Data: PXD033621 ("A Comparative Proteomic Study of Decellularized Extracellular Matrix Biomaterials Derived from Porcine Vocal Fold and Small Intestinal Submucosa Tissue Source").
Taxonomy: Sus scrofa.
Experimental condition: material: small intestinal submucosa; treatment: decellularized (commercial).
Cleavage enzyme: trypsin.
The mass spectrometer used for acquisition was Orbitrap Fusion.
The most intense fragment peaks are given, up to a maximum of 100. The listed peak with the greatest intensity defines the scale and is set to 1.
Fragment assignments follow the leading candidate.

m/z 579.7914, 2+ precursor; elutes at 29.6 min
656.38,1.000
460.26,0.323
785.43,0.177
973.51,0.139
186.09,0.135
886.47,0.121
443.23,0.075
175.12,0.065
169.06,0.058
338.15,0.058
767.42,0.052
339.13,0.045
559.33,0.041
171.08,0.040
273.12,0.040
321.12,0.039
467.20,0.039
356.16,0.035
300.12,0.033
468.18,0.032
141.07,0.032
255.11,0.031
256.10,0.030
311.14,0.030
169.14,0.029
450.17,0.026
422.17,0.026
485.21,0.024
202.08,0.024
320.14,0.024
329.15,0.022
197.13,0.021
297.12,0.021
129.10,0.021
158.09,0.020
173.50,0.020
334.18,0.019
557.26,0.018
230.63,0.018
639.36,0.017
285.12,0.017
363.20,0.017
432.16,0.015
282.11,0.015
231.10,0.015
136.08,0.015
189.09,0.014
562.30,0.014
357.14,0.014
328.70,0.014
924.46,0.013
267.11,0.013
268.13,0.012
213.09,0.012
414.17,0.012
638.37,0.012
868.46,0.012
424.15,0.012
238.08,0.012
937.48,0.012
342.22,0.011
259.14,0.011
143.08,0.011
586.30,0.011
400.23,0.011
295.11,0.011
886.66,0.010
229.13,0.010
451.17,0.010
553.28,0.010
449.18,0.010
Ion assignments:
y1	175.12
y3	363.20
y4	460.26
y5	559.33
y6	656.38
y6(2+)	328.70
y7	785.43
y8	886.47
y9	973.51
b2	186.09
b3	273.12
y2-NH3	259.14
y4-NH3	443.23
y6-H2O	638.37
y6-NH3	639.36
y7-H2O	767.42
y8-H2O	868.46
b2-NH3	169.06
b3-H2O	255.11
b3-NH3	256.10
b4-H2O	356.16
b4-NH3	357.14
b5-H2O	485.21
a2	158.09
internal-PV-CO	169.14
internal-ST-H2O	171.08
internal-ST	189.09
internal-PV	197.13
internal-NS	202.08
internal-TE-H2O	213.09
internal-TE	231.10
Shortlist:
1. ANSTEPVPSTR: firm
Mods: none
Chemical formula: C47H79N15O19
Theoretical neutral mass: 1157.5677 Da
Bond coverage: 8 of 10
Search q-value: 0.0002